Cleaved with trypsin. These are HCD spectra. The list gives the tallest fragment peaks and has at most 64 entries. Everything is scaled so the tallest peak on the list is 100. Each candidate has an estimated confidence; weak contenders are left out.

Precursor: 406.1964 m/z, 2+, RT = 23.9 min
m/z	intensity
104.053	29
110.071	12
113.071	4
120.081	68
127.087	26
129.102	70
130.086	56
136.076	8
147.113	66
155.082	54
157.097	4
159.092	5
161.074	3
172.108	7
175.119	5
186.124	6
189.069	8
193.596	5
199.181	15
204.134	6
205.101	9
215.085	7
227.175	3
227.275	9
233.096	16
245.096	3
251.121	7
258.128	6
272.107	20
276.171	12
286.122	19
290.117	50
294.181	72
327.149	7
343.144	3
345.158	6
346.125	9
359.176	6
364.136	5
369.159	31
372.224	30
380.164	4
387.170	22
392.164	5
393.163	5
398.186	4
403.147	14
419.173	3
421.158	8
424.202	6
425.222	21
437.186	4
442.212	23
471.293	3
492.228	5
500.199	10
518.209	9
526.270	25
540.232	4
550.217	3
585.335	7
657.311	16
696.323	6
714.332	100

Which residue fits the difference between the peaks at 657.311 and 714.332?
Subtraction gives 57.021, which matches the residue mass of glycine (G) (57.021).

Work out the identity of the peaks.
ion	m/z
y1 +K	147.113
y2 +F	294.181
y3 +M	425.222
y4 +T	526.270
y5 +M	657.311
y6 +G	714.332
b2 +PG	155.082
b3 +M	286.122
b4 +T	387.170
b5 +M	518.209
y1-18	129.102
y1-17	130.086
y2-18	276.171
y6-18	696.323
b4-18	369.159
b5-18	500.199
a2	127.087
a3	258.128
a4	359.176
GM-28 internal	161.074
GM internal	189.069
MT-28 internal	205.101
MT-18 internal	215.085
MT internal	233.096
GMT-18 internal	272.107
GMT internal	290.117
MTM-18 internal	346.125
MTM internal	364.136
TMF internal	380.164
GMTM internal	421.158
Imm-M	104.053
Imm-F	120.081

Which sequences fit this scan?
PGMTMFK (confidence 0.99)

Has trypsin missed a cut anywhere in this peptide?
Missed cleavages: none.